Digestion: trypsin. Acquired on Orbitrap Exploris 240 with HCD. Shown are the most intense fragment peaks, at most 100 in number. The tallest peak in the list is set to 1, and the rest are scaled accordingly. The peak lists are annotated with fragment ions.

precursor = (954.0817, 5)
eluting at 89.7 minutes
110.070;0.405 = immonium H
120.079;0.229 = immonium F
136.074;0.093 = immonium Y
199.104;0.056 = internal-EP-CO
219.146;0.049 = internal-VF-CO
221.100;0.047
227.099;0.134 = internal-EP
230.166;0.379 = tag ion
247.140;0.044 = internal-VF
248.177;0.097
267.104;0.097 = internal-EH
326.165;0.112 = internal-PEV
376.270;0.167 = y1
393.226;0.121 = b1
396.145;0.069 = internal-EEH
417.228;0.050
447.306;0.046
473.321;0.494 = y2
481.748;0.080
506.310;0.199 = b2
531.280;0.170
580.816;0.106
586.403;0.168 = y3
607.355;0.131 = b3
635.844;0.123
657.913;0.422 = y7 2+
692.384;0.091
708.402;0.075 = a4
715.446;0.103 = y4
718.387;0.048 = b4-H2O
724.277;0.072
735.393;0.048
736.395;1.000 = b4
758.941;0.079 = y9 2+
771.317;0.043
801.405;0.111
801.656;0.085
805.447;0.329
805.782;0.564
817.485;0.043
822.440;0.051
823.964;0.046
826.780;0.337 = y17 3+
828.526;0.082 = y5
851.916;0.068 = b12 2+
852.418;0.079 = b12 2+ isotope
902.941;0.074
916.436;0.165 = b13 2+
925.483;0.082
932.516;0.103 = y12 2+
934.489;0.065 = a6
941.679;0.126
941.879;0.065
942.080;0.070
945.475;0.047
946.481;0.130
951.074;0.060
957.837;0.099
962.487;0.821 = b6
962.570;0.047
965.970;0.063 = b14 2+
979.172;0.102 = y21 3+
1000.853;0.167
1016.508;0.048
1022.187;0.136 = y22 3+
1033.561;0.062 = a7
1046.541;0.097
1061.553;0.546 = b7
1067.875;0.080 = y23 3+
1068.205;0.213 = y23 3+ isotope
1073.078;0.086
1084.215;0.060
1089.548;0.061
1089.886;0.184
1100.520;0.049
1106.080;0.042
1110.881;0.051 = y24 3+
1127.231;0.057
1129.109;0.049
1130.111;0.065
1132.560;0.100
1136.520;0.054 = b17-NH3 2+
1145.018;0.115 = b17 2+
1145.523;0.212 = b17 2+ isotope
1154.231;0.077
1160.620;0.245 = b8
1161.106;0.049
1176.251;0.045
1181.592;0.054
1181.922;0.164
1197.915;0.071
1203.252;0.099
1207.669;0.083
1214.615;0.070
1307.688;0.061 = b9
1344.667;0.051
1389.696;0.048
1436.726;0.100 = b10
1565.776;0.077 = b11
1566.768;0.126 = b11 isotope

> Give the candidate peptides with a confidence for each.
(+229.16)-YITEPEVVFEEHEVNEDIRPM(+15.99)TAFESDK(+229.16)EIELPK(+229.16)
Est. probability: 99%

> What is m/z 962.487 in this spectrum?
m/z 962.487 is assigned as b6, that is, the first 6 residues (YITEPE), charge 1+.